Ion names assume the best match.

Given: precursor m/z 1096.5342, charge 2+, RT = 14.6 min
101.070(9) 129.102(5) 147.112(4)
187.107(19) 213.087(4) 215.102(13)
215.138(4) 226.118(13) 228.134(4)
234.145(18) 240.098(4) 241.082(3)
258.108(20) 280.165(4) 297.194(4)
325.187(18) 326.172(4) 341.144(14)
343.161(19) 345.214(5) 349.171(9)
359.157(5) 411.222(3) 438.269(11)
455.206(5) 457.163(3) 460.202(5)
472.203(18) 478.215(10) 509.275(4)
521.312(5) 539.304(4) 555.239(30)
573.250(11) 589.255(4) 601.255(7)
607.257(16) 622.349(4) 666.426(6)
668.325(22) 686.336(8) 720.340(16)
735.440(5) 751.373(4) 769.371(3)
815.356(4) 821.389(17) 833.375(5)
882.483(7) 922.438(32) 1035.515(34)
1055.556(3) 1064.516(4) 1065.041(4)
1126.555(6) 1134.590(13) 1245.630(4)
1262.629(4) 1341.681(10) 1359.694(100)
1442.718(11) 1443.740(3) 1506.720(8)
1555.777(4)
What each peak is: imm(Q) (101.070), y1-H2O (129.102), y1 (147.112), a2 (187.107), b2 (215.102), int. TL (215.138), int. PQ (226.118), int. VQ (228.134), y2 (234.145), int. QE-H2O (240.098), int. QE (258.108), int. PQV (325.187), int. QET-H2O (341.144), b3 (343.161), y3 (349.171), int. QET (359.157), int. PQVL (438.269), y4-H2O (460.202), b4 (472.203), y4 (478.215), b5-H2O (555.239), b5 (573.250), y5 (607.257), b6-H2O (668.325), b6 (686.336), y6 (720.340), b7-CH4SO (769.371), b7-H2O (815.356), y7 (821.389), b7 (833.375), y8 (922.438), y9 (1035.515), y10 (1134.590), y11-NH3 (1245.630), y11 (1262.629), y12-H2O (1341.681), y12 (1359.694), y13 (1506.720)
Interpretation: DVQETLM[Oxidation]PQVLTTLEEDSK
Conf.: 99%
Modifications: oxidation on M7
Monoisotopic mass: 2191.0566 Da
Mass error: -1.3 ppm
Share of listed intensity explained: 82%
Cleavages seen: 17 of 18
Measured neutral mass: 2191.054 Da

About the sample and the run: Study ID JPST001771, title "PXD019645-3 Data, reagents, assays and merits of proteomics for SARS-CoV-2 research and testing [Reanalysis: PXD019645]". Peptides were produced with trypsin as the protease. Spectrometer: Orbitrap Fusion Lumos.